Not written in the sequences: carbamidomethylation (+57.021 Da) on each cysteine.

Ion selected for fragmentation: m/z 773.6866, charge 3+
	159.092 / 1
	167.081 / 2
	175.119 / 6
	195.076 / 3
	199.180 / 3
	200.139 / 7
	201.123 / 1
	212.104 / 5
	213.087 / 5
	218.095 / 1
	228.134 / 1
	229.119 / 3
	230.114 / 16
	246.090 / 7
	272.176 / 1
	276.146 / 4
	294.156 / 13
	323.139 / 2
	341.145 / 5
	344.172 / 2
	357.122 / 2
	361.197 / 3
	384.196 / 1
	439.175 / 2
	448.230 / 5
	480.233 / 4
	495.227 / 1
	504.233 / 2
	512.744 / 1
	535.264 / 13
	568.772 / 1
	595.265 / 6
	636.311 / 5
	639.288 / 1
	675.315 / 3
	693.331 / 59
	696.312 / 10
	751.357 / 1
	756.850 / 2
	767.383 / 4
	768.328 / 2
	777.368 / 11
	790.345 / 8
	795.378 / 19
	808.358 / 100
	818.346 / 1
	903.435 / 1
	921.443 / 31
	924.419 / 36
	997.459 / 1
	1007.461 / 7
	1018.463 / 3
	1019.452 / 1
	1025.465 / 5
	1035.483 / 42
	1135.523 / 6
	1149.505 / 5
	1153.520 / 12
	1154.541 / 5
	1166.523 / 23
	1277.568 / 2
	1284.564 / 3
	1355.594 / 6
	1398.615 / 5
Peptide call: GVHWDTVETQMNIDGTSSWR (99%)
Modifications: none
Molecular formula: C99H147N29O34S
Calculated monoisotopic mass: 2318.0386 Da
Error: -0.3 ppm
Bonds covered: 17 of 19
Species: Nitrososphaera viennensis
Precursor neutral mass: 2318.038 Da
Order taken from the database: G1-H3
Annotation:
y7	808.358
y6	693.331
y9	1035.483
b8	924.419
y8	921.443
y10	1166.523
b7	795.378
int. TQ	230.114
y4	535.264
b3	294.156
b10	1153.520
b7-H2O	777.368
b6	696.312
y7-H2O	790.345
int. NI-CO	200.139
b9-H2O	1007.461
int. MN	246.090
y1	175.119
b10-H2O	1135.523
b5	595.265
y5	636.311
b9	1025.465
y10-NH3	1149.505
b12	1398.615
int. TQ-H2O	212.104
y3	448.230
b3-H2O	276.146
b4	480.233
a7	767.383
y6-H2O	675.315
y9-NH3	1018.463
b11	1284.564
y2	361.197
int. VE	229.119
y2-NH3	344.172
y11-NH3	1277.568
int. HWD	439.175
b9-H2O^2	504.233
y8-H2O	903.435
y11-NH3^2	639.288
int. NI	228.134
int. TV	201.123
int. MN-CO	218.095
imm. W	159.092

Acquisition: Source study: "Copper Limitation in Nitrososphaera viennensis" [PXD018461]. The sample was obtained from Nitrososphaera viennensis EN76. Experimental condition: strain: EN76; material: cells; treatment: copper limitation (TETA chelator); time: 13 days; extract: TRIzol protein extract. Protease: trypsin. The mass spectrometer used for acquisition was Q Exactive Plus. The software merged each recognised isotope cluster into one peak at charge 1.